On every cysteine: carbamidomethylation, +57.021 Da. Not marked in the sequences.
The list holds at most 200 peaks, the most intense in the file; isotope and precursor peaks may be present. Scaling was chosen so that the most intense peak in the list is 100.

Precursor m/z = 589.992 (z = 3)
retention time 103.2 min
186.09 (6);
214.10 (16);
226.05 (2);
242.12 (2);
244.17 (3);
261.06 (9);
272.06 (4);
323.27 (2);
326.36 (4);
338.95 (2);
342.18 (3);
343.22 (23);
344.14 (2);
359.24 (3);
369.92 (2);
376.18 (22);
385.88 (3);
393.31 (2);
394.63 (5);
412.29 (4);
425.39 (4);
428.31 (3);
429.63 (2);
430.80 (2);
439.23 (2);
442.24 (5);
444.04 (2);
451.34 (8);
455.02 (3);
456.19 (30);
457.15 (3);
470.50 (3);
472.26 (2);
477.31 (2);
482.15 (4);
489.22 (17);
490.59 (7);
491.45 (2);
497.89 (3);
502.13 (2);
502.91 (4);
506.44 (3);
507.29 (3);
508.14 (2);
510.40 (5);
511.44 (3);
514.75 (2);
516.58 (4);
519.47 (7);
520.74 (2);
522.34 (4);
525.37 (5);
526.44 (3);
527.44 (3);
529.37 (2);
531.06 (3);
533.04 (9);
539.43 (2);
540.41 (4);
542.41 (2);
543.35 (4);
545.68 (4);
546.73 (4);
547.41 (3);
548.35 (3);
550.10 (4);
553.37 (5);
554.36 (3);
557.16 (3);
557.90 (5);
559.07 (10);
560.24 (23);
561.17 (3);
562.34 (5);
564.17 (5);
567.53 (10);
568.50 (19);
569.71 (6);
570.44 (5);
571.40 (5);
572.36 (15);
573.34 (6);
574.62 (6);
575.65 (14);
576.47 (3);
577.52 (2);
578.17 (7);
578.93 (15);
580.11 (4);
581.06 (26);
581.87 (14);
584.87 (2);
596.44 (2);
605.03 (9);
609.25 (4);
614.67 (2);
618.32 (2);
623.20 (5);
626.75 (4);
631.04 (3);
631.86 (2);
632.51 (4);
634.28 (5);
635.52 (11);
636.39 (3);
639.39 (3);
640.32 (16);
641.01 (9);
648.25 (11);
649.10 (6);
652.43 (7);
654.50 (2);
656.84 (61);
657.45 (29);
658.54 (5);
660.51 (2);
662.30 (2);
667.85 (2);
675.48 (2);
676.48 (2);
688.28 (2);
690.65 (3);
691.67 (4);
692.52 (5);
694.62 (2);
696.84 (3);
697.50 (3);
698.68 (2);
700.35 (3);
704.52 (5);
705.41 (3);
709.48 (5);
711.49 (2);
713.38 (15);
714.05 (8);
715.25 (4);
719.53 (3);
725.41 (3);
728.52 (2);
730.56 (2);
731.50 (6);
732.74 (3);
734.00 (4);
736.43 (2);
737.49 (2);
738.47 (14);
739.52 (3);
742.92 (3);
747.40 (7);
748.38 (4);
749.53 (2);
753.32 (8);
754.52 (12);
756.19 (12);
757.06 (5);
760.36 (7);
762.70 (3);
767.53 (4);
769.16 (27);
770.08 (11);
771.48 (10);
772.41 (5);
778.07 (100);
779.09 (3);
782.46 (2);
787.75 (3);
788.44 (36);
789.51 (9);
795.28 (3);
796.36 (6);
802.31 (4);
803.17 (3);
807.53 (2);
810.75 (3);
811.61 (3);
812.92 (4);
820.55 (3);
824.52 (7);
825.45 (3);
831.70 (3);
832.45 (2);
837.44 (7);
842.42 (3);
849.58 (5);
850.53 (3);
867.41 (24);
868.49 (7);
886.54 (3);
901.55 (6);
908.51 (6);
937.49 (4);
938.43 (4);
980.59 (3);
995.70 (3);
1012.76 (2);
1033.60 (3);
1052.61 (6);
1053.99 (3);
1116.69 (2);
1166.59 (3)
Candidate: NVEIPVSQLGK[Carbamyl]ALDNK (probable, 90%)
Modified residues: carbamylation on K11; Molecular formula: C76H130N22O26; Bonds covered: 10 of 15; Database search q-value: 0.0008; From protein: Glutamine synthetase (glnA, P12425); Taxon: Bacillus subtilis; Measured neutral mass: 1766.954 Da; Residues the ladder does not order: N1-V2, P5-V6, S7-Q8, G10-K11, N15-K16
Matched peaks: b2 (214.10), y2 (261.06), b3 (343.22), y3 (376.18), y8^2+ (451.34), b4 (456.19), b4 isotope (457.15), y4 (489.22), y10^2+ (559.07), y5 (560.24), y5 isotope (561.17), b11^2+ (605.03), b12^2+ (640.32), b6 (652.43), y12^2+ (656.84), y13^2+ or y6-18 (713.38), b14^2+ (754.52), y14^2+ (778.07), y7 (788.44), y7 isotope (789.51), b8 (867.41), b8 isotope (868.49), b9 (980.59)

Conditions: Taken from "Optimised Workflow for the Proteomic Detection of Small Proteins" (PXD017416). Organism: Bacillus subtilis subsp. subtilis str. 168. Digestion protease: trypsin. Fragmentation technique: CID. Fragment tolerance: 0.5 m/z.